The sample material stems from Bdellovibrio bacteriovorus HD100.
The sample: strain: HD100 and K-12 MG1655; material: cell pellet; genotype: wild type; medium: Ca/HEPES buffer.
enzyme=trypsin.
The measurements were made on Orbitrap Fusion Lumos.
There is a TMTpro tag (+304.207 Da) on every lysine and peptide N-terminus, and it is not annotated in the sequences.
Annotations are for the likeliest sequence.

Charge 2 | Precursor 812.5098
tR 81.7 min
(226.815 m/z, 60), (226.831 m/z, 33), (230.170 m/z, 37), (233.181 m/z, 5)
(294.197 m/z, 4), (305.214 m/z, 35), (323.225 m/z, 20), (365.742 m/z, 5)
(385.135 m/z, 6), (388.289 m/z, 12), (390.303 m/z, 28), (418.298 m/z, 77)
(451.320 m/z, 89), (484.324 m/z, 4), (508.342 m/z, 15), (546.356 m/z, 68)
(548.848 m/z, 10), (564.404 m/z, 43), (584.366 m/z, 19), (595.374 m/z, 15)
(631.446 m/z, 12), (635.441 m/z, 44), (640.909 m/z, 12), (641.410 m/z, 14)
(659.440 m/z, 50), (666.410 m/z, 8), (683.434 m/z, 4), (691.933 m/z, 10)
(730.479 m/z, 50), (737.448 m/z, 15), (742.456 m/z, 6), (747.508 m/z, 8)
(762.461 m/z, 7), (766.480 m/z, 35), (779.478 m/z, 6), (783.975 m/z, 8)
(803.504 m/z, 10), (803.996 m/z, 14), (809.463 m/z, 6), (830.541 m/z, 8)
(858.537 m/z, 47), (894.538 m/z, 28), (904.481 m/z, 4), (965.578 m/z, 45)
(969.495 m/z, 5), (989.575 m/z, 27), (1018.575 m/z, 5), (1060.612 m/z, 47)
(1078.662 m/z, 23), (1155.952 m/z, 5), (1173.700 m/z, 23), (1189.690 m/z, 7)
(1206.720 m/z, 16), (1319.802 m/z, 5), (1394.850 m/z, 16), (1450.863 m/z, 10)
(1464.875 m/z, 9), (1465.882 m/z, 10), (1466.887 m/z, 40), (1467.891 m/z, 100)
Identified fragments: y1 = 451.320; y2 = 564.404; y3 = 635.441; y4 = 766.480; y5 = 894.538; y6 = 965.578; y7 = 1078.662; y8 = 1206.720; b1 = 418.298; b2 = 546.356; b3 = 659.440; b4 = 730.479; b5 = 858.537; b6 = 989.575; b7 = 1060.612; b8 = 1173.700; y8-17 = 1189.690; a1 = 390.303; a3 = 631.446; a5 = 830.541; prec-18^2 = 803.504; prec-17^2 = 803.996; intact tag = 305.214
Best match: LQLAQMALK
Conf.: 99%
Modified residues: only the fixed ones; Formula: C61[13C]14H132N14[15N]4O18S; Mass error: +0.7 ppm; Backbone bonds with an ion: 8 of 8; From protein: Chromosome partition protein Smc (smc, Q6MNS9); Residues: 705-713; Neutral mass: 1623.005 Da